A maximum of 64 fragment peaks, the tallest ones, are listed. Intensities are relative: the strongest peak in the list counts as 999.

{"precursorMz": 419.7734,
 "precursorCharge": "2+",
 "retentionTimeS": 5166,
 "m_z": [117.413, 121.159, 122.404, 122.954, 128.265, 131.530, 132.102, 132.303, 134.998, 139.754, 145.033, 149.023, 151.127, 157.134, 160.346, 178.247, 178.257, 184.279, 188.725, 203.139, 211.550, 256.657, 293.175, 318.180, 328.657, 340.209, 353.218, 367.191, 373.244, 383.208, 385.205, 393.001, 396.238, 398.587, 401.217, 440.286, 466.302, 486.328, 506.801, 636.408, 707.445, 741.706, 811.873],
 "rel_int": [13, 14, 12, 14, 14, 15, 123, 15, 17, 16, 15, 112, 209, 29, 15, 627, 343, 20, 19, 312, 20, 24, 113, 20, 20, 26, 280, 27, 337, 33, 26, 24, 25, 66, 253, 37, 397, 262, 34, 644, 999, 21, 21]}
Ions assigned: 132.102 y1+, 203.139 y2+, 373.244 y4+, 486.328 y5+, 353.218 b4+, 466.302 b5+, 636.408 b7+, 707.445 b8+
Sequence: APALLGLAL [high, 98%]
Calculated monoisotopic mass: 837.5324 Da | Explained intensity: 59% | Cleavages seen: 4 of 8 | Source protein: Tumor necrosis factor receptor superfamily member 13C (TNFRSF13C, Q96RJ3) | Organism: Homo sapiens | Measured neutral mass: 837.532 Da | Order taken from the database: A1-L4, G6-L7

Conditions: The sample under study is from Homo sapiens. Experimental condition: strain: JY cell line. The workflow contained no protease digestion step. Frag. method: CID.